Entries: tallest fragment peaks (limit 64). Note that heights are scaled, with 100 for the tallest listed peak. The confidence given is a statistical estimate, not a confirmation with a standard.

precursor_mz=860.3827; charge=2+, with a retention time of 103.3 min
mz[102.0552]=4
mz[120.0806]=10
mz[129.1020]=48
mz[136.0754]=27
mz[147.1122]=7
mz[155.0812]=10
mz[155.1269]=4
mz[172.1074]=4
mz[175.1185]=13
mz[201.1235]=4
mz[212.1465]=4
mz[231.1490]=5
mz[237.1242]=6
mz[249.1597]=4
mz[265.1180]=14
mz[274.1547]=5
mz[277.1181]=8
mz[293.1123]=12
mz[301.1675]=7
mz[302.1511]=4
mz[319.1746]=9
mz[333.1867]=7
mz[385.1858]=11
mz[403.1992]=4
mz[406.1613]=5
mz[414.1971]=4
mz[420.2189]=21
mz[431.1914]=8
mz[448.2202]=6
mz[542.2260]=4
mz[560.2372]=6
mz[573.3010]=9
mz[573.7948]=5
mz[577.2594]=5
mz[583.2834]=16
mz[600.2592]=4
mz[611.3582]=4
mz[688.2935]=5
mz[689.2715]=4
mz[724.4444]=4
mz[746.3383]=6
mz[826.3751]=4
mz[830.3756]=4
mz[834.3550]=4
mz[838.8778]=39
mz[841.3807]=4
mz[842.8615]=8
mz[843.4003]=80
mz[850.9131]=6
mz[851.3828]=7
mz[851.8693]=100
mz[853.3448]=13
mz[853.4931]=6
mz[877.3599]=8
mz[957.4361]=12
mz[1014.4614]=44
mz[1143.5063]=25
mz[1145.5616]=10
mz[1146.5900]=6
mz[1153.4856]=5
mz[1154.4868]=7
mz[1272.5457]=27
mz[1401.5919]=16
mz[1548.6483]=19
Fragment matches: 175.1185 [y1 +R], 333.1867 [y3 +SA], 420.2189 [y4 +S], 583.2834 [y5 +Y], 746.3383 [y6 +Y], 843.4003 [y7 +P], 957.4361 [y8 +N], 1014.4614 [y9 +G], 1143.5063 [y10 +E], 1272.5457 [y11 +E], 1401.5919 [y12 +E], 1548.6483 [y13 +F], 172.1074 [b1 +[Carbamyl]-K], 319.1746 [b2 +F], 448.2202 [b3 +E], 577.2594 [b4 +E], 877.3599 [b7 +EGN], 403.1992 [y4-NH3], 826.3751 [y7-NH3], 301.1675 [b2-H2O], 302.1511 [b2-NH3], 431.1914 [b3-NH3], 560.2372 [b4-NH3], 688.2935 [b5-H2O], 689.2715 [b5-NH3], 851.3828 [precursor-H2O(2+)], 851.8693 [precursor-NH3(2+)], 277.1181 [internal-FE], 406.1613 [internal-FEE], 102.0552 [immonium E], 120.0806 [immonium F], 136.0754 [immonium Y]
Call: [Carbamyl]-KFEEEGNPYYSSAR
Posterior probability: 0.99
Calculated mass: 1718.7536 Da; Bonds covered: 12 of 13

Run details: Species: Homo sapiens. Experimental condition: material: breast tumour tissue (FFPE) spiked with super-SILAC mix. Digestion: trypsin. Tandem mass spectra were obtained by HCD.